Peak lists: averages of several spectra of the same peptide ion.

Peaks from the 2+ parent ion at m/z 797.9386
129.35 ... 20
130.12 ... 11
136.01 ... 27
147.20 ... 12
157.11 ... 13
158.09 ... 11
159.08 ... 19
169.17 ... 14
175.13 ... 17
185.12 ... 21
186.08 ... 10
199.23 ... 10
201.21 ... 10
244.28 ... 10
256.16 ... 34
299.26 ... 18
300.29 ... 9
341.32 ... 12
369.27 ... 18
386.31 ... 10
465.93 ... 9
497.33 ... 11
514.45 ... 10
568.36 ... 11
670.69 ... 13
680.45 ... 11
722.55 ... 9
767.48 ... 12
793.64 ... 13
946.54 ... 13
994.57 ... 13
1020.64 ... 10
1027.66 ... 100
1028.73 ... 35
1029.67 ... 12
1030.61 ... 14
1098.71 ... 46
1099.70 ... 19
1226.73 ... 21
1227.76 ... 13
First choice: SPALQAPHLTGFSLR 0.99
Molecular formula: C72H115N21O20; Monoisotopic mass: 1593.8627 Da; Matched intensity: 61%; Bond coverage: 9 of 14; Stretches of unproven order: S1-P2, T10-L14
Fragment matches:
175.13,y1
680.45,y6
793.64,y7
465.93,y8^2+
1027.66,y9
514.45,y9^2+
1098.71,y10
1226.73,y11
670.69,y12^2+
185.12,b2
256.16,b3
369.27,b4
497.33,b5
568.36,b6
341.32,a4
157.11,a2 or y1-18
1028.73,y9 M+1
1099.70,y10 M+1
1227.76,y11 M+1

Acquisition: The material is from Zea mays. MS/MS fragmentation: HCD. Low-resolution MS/MS; allow 0.5 m/z on fragment masses.